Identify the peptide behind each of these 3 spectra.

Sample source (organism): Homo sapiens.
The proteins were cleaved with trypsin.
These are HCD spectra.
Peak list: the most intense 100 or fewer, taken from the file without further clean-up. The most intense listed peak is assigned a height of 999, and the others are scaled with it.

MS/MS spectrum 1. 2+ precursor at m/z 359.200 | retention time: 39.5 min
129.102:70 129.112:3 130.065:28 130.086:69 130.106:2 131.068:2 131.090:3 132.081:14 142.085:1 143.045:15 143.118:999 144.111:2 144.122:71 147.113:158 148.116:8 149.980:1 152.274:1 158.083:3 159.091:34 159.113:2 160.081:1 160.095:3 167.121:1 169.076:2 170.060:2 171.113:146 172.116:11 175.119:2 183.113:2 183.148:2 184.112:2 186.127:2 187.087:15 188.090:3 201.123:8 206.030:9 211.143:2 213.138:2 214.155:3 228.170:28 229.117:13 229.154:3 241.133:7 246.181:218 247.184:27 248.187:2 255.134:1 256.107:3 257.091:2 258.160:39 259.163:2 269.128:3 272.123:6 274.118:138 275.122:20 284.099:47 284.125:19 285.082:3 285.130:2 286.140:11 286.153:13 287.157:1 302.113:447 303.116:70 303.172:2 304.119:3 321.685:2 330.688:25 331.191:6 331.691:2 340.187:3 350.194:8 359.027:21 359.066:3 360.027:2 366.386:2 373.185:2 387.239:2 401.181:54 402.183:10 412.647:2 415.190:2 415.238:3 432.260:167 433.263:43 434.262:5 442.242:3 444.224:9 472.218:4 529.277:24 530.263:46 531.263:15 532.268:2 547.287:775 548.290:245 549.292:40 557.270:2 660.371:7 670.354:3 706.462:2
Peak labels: y_1+ at 147.113, y_2+ at 246.181, y_3+ at 432.260, y_4+ at 547.287, y_5+ at 660.371, y_5++ at 330.688, b_2+ at 171.113, b_3+ at 286.140, b_4+ at 472.218, y_1-H2O+ at 129.102, y_1-NH3+ at 130.086, y_2-H2O+ at 228.170, y_2-NH3+ at 229.154, y_3-NH3+ at 415.238, y_4-H2O+ at 529.277, y_4-NH3+ at 530.263, y_5-H2O++ at 321.685, a_2+ at 143.118, a_4+ at 444.224, precursor-H2O++ at 350.194, internal LD-CO at 201.123, internal LD at 229.117, internal WV-CO at 258.160, internal DW-CO at 274.118, internal WV at 286.153, internal DW at 302.113, internal DWV at 401.181, immonium W at 159.091, y_1-NH3+ 13C at 131.090, a_2+ 13C at 144.122, y_1+ 13C at 148.116, immonium W 13C at 160.095, b_2+ 13C at 172.116, y_2+ 13C at 247.184, y_2+ 13C2 at 248.187, internal WV-CO 13C at 259.163, internal DW-CO 13C at 275.122, internal WV 13C at 287.157, internal DW 13C at 303.116, internal DW 13C2 at 304.119, y_5++ 13C at 331.191, y_5++ 13C2 at 331.691, internal DWV 13C at 402.183, y_3+ 13C at 433.263, y_3+ 13C2 at 434.262, y_4-NH3+ 13C at 531.263, y_4-NH3+ 13C2 at 532.268, y_4+ 13C at 548.290, y_4+ 13C2 at 549.292
Plausible peptides:
#1 GLDWVK	high
Chemical formula: C34H52N8O9
Measured neutral mass: 716.385 Da

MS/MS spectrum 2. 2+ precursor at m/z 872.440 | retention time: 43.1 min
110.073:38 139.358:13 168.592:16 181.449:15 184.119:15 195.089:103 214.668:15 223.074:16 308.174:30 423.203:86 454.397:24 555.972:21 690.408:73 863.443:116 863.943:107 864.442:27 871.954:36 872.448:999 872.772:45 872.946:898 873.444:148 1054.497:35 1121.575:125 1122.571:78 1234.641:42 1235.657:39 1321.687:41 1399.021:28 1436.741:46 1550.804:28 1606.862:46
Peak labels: y_6+ at 690.408, y_10+ at 1121.575, y_11+ at 1234.641, y_12+ at 1321.687, y_13+ at 1436.741, b_2+ at 195.089, b_3+ at 308.174, b_4+ at 423.203, b_10+ at 1054.497, precursor-H2O++ at 863.443, precursor++ at 872.448, immonium H at 110.073, precursor-H2O++ 13C at 863.943, precursor-H2O++ 13C2 at 864.442, precursor++ 13C at 872.946, precursor++ 13C2 at 873.444, y_10+ 13C at 1122.571
Plausible peptides:
#1 HGLDSITSQDILMASR	fairly high
Chemical formula: C72H122N22O26S
Measured neutral mass: 1742.865 Da

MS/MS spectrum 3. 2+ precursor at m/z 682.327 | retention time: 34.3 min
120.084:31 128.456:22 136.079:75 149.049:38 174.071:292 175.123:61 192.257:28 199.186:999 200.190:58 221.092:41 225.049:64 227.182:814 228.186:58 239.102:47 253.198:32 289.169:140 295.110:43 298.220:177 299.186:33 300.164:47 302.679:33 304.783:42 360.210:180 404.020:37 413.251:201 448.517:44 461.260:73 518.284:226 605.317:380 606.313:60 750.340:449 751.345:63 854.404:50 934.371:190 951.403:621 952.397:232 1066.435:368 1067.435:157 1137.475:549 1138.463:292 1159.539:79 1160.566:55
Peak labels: y_8+ at 951.403, y_9+ at 1066.435, y_10+ at 1137.475, y_8-NH3+ at 934.371, y_9+ 13C at 1067.435
Plausible peptides:
#1 LLADWC(cam)SGTANR	fairly high
Chemical formula: C57H90N18O19S
Measured neutral mass: 1362.639 Da